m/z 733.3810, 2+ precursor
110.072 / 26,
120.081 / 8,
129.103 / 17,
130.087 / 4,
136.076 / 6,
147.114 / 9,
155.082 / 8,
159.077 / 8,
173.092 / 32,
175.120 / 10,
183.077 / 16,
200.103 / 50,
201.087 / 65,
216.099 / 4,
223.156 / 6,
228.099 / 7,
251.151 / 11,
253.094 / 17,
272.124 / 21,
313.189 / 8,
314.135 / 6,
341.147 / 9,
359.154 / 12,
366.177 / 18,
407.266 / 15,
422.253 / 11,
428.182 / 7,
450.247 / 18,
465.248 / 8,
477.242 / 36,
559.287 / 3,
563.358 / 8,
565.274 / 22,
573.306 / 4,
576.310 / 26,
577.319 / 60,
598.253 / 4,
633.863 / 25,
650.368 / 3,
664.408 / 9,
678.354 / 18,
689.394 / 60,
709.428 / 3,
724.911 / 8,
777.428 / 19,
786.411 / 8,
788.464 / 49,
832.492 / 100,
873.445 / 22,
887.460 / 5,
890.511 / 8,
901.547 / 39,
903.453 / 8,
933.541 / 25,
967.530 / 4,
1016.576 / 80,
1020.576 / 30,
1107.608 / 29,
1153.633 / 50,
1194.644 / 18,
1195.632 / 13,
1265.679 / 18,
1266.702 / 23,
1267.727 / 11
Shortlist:
1. AEASSSTPATGVFLK: 0.99
PTMs: none | Formula: C64H104N16O23 | Theoretical neutral mass: 1464.7460 Da | Explained intensity: 35% | Protein match: Protein phosphatase 1 regulatory subunit 15A (PPP1R15A, O75807) | Taxon: Homo sapiens | Neutral mass: 1464.747 Da | Order not shown by the fragments: A1-E2, P8-A9, G11-V12, F13-L14
Identified fragments:
- Imm-F, 120.081
- y1-H2O, 129.103
- y1-NH3, 130.087
- y1, 147.114
- a2, 173.092
- b2-H2O, 183.077
- b2, 201.087
- b3, 272.124
- b4-H2O, 341.147
- b4, 359.154
- y3, 407.266
- b5-H2O, 428.182
- y5, 563.358
- int PATGVF, 573.306
- y6, 664.408
- y8, 832.492
- y9, 933.541
- y10, 1020.576
- y11, 1107.608
- y12, 1194.644
- y13, 1265.679

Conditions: The biological source of the sample is Homo sapiens. The fragments were produced by HCD.